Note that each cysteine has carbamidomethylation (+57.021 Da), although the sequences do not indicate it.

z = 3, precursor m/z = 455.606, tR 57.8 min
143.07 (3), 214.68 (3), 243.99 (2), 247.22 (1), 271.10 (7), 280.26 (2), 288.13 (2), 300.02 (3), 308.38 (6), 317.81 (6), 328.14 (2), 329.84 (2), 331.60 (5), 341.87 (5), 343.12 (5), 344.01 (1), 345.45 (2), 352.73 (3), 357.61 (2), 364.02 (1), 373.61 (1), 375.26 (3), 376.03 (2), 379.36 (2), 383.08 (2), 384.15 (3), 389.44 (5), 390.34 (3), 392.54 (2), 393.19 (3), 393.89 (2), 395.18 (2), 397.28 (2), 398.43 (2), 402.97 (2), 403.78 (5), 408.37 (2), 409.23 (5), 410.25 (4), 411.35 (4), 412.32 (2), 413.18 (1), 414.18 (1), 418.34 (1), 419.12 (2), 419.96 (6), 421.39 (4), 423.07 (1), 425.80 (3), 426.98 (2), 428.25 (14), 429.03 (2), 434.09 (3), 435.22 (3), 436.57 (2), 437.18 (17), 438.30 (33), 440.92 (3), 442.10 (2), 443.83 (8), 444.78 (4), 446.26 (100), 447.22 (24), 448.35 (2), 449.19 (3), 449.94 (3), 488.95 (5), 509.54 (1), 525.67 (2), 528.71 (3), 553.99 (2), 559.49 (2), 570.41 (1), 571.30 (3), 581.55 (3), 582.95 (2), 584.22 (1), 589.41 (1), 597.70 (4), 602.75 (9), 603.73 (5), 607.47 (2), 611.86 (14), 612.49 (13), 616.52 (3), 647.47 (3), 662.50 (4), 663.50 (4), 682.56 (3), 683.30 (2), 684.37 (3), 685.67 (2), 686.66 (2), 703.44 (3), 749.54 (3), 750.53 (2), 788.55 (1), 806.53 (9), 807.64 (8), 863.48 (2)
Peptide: AAGLHVLSGIGTLR
Estimated confidence: 0.99
Modified residues: none
Molecular formula: C60H105N19O17
Theoretical neutral mass: 1363.7936 Da
Explained intensity: 37%
Bonds covered: 5 of 13
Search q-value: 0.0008
Neutral mass: 1363.796 Da
Order not fixed by the main ion series: G3-L7, G11-R14
Identified fragments:
m/z 446.26: y4
m/z 447.22: y4 13C
m/z 428.25: y4-H2O
m/z 611.86: y12++
m/z 806.53: b9
m/z 662.50: b7
m/z 749.54: b8
m/z 143.07: b2
m/z 616.52: y6
m/z 703.44: y7
m/z 559.49: y5
m/z 750.53: b8 13C

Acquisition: The proteins had been digested by trypsin. The spectra were recorded on LTQ Orbitrap Elite. Fragment tolerance: 0.5 m/z.